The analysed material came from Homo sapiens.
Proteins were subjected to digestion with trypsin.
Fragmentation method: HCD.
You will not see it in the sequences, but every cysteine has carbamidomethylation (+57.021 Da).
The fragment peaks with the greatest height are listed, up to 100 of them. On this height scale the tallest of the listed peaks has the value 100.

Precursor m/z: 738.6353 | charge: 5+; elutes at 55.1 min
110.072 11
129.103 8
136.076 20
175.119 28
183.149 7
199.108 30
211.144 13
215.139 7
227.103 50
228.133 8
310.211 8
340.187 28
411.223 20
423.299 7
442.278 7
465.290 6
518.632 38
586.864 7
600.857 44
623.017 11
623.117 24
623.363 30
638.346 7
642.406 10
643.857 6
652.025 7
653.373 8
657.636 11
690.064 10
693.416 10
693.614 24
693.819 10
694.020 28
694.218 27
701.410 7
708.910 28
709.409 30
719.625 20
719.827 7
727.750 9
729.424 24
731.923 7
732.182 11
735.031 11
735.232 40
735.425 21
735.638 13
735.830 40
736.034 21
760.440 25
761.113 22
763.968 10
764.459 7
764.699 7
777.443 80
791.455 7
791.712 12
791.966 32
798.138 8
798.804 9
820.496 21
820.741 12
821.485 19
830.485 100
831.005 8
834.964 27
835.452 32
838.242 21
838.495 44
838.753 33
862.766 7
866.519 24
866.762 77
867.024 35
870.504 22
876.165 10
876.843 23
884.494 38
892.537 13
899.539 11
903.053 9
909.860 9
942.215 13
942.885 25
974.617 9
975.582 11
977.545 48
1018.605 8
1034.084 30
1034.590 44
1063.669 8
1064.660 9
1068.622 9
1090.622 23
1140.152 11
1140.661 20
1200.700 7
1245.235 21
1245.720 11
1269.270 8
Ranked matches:
1. PELAVQKVVVHPLVLLSVVDHFNRIGKVGNQKR	99%
Modified residues: none
Error: -0.4 ppm
Matched intensity: 52%
Bonds covered: 19 of 32
Protein match: 26S proteasome non-ATPase regulatory subunit 7 (PSMD7, P51665)
Location: 2-34
Species: Homo sapiens
Precursor neutral mass: 3688.140 Da
Residues the ladder does not order: P1-E2, V5-Q6, K7-V8, F22-K27, V28-K32
Fragment annotation:
y22(3+): 830.485
y13(2+): 777.443
b2: 227.103
y17(2+): 977.545
b11(2+): 600.857
y18(2+)+i: 1034.590
p-NH3(5+): 735.232
y13(3+): 518.632
y15(2+): 884.494
y18(2+): 1034.084
y12(2+)+i: 709.409
a2: 199.108
y12(2+): 708.910
y31(5+)+3i: 694.020
y1: 175.119
b3: 340.187
y14(2+): 834.964
y20(3+): 760.440
y31(5+)+i: 693.614
y19(2+): 1090.622
y22(2+): 1245.235
b4: 411.223
y20(2+)+i: 1140.661
int. PL: 211.144
y25(3+): 942.215
p-H2O(5+): 735.031
y20(2+): 1140.152
immonium H: 110.072
y16(3+): 623.017
y31(5+): 693.416
y31(5+)+2i: 693.819
y23(3+): 876.165
b17-H2O(2+): 903.053
y21(3+): 798.138
b10: 1063.669
int. VQ: 228.133
int. PLV: 310.211
y6: 701.410
y17(3+): 652.025
b11: 1200.700
int. PLVL: 423.299
b6: 638.346
int. PL-CO: 183.149